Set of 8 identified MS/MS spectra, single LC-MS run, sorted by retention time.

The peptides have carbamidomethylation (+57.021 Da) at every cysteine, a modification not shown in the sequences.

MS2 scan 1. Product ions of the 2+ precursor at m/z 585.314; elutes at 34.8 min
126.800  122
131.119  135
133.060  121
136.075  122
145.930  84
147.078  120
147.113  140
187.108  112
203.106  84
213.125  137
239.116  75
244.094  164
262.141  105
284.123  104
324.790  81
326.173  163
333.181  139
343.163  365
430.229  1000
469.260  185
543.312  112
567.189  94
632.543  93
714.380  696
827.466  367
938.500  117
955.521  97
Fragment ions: 430.229 is y4, 714.380 is y7, 827.466 is y8, 343.163 is b3, 469.260 is y9-H2O^2, 244.094 is internal DQ, 147.113 is y1, 333.181 is y3, 938.500 is y9-NH3, 187.108 is a2, 543.312 is y5, 262.141 is y2, 284.123 is internal PAD, 955.521 is y9
Top hit: VDQLGNIPADK
Match confidence: 99%
Cleavages seen: 8 of 10
Protein match: Probable carboxypeptidase AO090003000058 (AO090003000058, Q2UMC1)
Protein's organism: Aspergillus oryzae

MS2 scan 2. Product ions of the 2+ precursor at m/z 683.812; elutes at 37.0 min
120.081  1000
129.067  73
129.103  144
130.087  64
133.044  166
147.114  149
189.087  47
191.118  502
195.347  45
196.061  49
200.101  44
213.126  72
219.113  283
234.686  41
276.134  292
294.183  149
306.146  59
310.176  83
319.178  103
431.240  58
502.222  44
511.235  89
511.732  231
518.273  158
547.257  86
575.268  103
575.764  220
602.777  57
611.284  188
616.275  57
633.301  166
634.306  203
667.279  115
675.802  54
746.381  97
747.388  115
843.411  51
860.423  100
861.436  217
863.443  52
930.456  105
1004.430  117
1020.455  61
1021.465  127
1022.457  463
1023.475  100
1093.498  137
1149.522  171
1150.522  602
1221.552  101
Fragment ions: 120.081 is imm. F, 191.118 is a2, 276.134 is b3, 219.113 is b2, 133.044 is imm. C(cam), 633.301 is y5, 518.273 is y4, 147.114 is y1, 294.183 is y2, 129.103 is y1-H2O, 860.423 is y7, 746.381 is y6, 129.067 is internal AG, 130.087 is y1-NH3, 1020.455 is y8, 431.240 is y3, 616.275 is y5-NH3, 843.411 is y7-NH3, 502.222 is y8-NH3^2, 200.101 is internal AGA
Top hit: FAGACNIDSHFK
Match confidence: 99%
Cleavages seen: 10 of 11
Protein match: endo-1,3(4)-beta-glucanase (AO090003000825, Q2UKF8)
Protein's organism: Aspergillus oryzae

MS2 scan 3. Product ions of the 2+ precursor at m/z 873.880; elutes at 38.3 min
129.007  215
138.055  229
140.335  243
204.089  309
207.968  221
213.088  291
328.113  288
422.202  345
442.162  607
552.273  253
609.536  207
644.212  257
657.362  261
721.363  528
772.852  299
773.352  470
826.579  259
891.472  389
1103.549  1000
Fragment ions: 1103.549 is y11, 442.162 is internal PDDN, 721.363 is y7, 773.352 is y15^2 isotope, 891.472 is y9, 422.202 is y4, 772.852 is y15^2, 213.088 is internal PD, 328.113 is internal PDD, 657.362 is y7-CH4SO, 644.212 is b6, 552.273 is y11^2
Top hit: DSPDDNPDGIGIEGAM(ox)K
Match confidence: 90%
Cleavages seen: 5 of 16
Protein match: DNA, SC102 (AO090102000113, Q2UB46)
Protein's organism: Aspergillus oryzae

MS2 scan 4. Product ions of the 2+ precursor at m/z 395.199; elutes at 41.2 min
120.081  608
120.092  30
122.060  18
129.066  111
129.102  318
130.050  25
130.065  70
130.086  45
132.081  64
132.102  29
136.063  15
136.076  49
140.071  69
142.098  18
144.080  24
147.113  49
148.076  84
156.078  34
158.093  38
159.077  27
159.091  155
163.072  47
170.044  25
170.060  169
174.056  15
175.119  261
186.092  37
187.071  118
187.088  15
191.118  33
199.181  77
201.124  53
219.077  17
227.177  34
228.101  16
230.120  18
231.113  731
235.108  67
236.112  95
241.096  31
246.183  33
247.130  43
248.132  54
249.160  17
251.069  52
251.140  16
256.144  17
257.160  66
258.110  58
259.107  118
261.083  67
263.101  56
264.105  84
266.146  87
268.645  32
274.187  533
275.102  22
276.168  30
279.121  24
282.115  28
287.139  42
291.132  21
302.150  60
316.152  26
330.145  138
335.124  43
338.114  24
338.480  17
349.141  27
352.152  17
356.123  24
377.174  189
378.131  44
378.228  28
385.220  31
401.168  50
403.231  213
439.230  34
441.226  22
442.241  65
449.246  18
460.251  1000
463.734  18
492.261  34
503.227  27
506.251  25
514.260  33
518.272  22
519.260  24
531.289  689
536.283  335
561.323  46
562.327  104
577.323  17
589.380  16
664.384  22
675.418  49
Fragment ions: 460.251 is y4, 231.113 is a2, 531.289 is y5, 120.081 is imm. F, 274.187 is y2, 175.119 is y1, 403.231 is y3, 330.145 is b3, 259.107 is b2, 187.071 is internal GE, 129.066 is internal AG, 266.146 is y5^2, 257.160 is y2-NH3, 442.241 is y4-H2O, 302.150 is a3, 258.110 is internal AGE, 158.093 is y1-NH3, 514.260 is y5-NH3, 385.220 is y3-H2O, 241.096 is b2-H2O, 159.077 is internal GE-CO
Top hit: (pyro)-QFAGEVR
Match confidence: 98%
Cleavages seen: 5 of 6
Protein match: 2,3-bisphosphoglycerate-independent phosphoglycerate mutase (AO090005001300, Q2UQD0)
Protein's organism: Aspergillus oryzae

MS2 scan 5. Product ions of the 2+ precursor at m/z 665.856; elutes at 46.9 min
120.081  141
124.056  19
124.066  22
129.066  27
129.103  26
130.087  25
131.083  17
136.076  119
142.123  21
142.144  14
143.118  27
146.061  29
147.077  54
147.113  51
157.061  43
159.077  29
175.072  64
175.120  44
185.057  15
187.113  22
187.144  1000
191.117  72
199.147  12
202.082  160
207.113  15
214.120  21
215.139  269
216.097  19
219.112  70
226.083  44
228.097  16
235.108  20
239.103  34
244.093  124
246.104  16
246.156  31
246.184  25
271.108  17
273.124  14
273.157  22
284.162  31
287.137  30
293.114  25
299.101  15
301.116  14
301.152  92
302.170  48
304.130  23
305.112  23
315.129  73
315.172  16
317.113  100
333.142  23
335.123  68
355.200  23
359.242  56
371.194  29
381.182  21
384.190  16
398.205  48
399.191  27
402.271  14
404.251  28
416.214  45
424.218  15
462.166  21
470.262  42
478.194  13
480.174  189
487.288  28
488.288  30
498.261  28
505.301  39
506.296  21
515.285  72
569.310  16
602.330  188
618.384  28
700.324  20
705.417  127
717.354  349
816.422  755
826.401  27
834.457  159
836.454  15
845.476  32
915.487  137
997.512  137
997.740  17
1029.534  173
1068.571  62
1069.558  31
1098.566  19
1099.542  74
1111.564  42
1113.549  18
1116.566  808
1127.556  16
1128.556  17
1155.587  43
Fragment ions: 187.144 is a2, 1116.566 is y10, 816.422 is y7, 717.354 is y6, 215.139 is b2, 602.330 is y5, 1029.534 is y9, 202.082 is internal SN, 915.487 is y8, 244.093 is internal NE, 301.152 is internal SNV, 1099.542 is y10-NH3, 515.285 is b5, 359.242 is y3, 398.205 is b4-H2O, 302.170 is b3, 416.214 is b4, 226.083 is internal NE-H2O, 175.120 is y1, 246.156 is y2, 284.162 is b3-H2O, 488.288 is y4, 487.288 is a5, 498.261 is b5-NH3, 826.401 is b8-NH3, 399.191 is b4-NH3, 214.120 is internal NV, 700.324 is y6-NH3, 216.097 is internal NE-CO, 1098.566 is y10-H2O
Top hit: TISNVVDNELAR
Match confidence: 90%
Cleavages seen: 10 of 11
Protein match: DNA, SC020 (AO090020000640, Q2U3S3)
Protein's organism: Aspergillus oryzae
Probably mixed in: SSSAYESLTSAVK, charge 2, m/z 665.33; its peaks: 147.113 is y1, 175.072 is b2, 333.142 is b4, 404.251 is y4, 505.301 is y5, 618.384 is y6, 705.417 is y7, 834.457 is y8, 1155.587 is y11

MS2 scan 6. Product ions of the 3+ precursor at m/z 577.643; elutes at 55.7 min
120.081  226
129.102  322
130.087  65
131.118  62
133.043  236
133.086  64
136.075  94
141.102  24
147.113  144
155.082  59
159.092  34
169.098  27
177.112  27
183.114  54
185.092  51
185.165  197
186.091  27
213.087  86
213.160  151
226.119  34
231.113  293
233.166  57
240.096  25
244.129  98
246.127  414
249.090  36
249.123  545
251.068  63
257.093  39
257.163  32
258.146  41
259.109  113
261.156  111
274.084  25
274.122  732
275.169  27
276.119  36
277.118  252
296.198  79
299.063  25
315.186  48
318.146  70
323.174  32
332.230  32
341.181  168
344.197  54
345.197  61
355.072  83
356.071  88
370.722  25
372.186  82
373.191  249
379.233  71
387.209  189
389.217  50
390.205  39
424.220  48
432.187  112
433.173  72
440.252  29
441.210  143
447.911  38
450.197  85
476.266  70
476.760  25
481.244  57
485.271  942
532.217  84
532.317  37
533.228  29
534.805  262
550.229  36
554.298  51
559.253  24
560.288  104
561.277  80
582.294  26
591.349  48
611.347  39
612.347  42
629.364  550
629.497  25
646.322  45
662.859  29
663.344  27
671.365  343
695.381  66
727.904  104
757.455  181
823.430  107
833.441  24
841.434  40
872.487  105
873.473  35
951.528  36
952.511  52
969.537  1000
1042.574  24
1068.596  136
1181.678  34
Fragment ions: 969.537 is y9, 485.271 is y9^2, 274.122 is internal IC, 629.364 is y6, 249.123 is a2, 246.127 is internal IC-CO, 671.365 is y12^2, 129.102 is y1-H2O, 534.805 is y10^2, 277.118 is b2, 373.191 is internal CLV, 133.043 is imm. C(cam), 120.081 is imm. F, 185.165 is internal LV-CO, 387.209 is internal ICL, 757.455 is y7, 341.181 is internal PDK, 213.160 is internal LV, 147.113 is y1, 1068.596 is y10, 259.109 is b2-H2O, 872.487 is y8, 727.904 is y13^2, 244.129 is internal DK, 213.087 is internal PD, 532.217 is b4-H2O, 372.186 is b3-H2O, 379.233 is y7^2, 476.266 is y9-H2O^2, 130.087 is y1-NH3, 155.082 is internal PG, 952.511 is y9-NH3, 185.092 is internal PD-CO, 315.186 is y6^2, 591.349 is y11^2, 258.146 is y2-NH3, 841.434 is b7-H2O, 611.347 is y6-H2O, 390.205 is b3, 447.911 is y12^3, 532.317 is y5, 550.229 is b4, 951.528 is y9-H2O, 1181.678 is y11, 257.163 is y2-H2O, 440.252 is internal VPDK, 662.859 is y12-NH3^2, 663.344 is b12-H2O^2, 275.169 is y2, 370.722 is y7-NH3^2, 476.760 is y9-NH3^2
Top hit: EFICLVPDKPGSLQK
Match confidence: 99%
Cleavages seen: 11 of 14
Protein match: DNA, SC023 (AO090023000900, Q2UGB8)
Protein's organism: Aspergillus oryzae

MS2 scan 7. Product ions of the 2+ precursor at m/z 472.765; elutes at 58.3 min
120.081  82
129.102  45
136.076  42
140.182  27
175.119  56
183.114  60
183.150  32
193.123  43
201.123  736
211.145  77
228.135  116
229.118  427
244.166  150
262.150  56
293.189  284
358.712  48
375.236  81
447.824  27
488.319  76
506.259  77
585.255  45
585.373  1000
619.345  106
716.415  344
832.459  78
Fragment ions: 585.373 is y5, 201.123 is a2, 229.118 is b2, 716.415 is y6, 293.189 is y5^2, 375.236 is y3, 211.145 is internal PL, 488.319 is y4, 262.150 is y2, 175.119 is y1, 358.712 is y6^2, 183.150 is internal PL-CO
Top hit: DIMPLISR
Match confidence: 99%
Cleavages seen: 6 of 7
Protein match: DNA, SC102 (AO090102000079, Q2UB76)
Protein's organism: Aspergillus oryzae

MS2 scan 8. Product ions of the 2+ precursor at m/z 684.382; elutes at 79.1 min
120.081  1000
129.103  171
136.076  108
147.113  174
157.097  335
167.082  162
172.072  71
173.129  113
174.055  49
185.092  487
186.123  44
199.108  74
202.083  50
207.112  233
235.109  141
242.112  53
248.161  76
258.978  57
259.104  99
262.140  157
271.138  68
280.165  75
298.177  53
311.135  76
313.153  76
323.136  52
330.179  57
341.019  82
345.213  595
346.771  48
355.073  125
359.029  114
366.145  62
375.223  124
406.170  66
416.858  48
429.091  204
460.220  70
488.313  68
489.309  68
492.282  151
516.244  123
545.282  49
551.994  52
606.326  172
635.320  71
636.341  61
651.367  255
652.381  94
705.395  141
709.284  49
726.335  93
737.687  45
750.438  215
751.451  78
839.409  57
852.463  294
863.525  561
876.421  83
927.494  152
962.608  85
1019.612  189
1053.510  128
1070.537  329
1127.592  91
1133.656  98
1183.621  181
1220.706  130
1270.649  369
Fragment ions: 120.081 is imm. F, 863.525 is y7, 651.367 is y5, 207.112 is a2, 750.438 is y6, 1019.612 is y9, 147.113 is y1, 129.103 is y1-H2O, 262.140 is y2, 235.109 is b2, 1220.706 is y11, 375.223 is y3, 136.076 is imm. Y, 259.104 is internal SNG, 1133.656 is y10, 962.608 is y8, 488.313 is y4, 489.309 is internal LVYL, 271.138 is internal NGV, 406.170 is b4
Top hit: FSNGVLVYLLDK
Match confidence: 99%
Cleavages seen: 11 of 11
Protein match: Probable beta-galactosidase C (lacC, Q2UMD5)
Protein's organism: Aspergillus oryzae

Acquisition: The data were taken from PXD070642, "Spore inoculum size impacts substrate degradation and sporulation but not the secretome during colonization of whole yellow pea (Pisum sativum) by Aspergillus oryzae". Organisms in this study: Lathyrus oleraceus and Aspergillus oryzae RIB40. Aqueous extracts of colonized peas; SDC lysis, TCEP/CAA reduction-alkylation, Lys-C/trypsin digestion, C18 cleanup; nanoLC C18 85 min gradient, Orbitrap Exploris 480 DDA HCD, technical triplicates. The enzyme used for digestion was trypsin. Analysis was carried out on Orbitrap Exploris 480.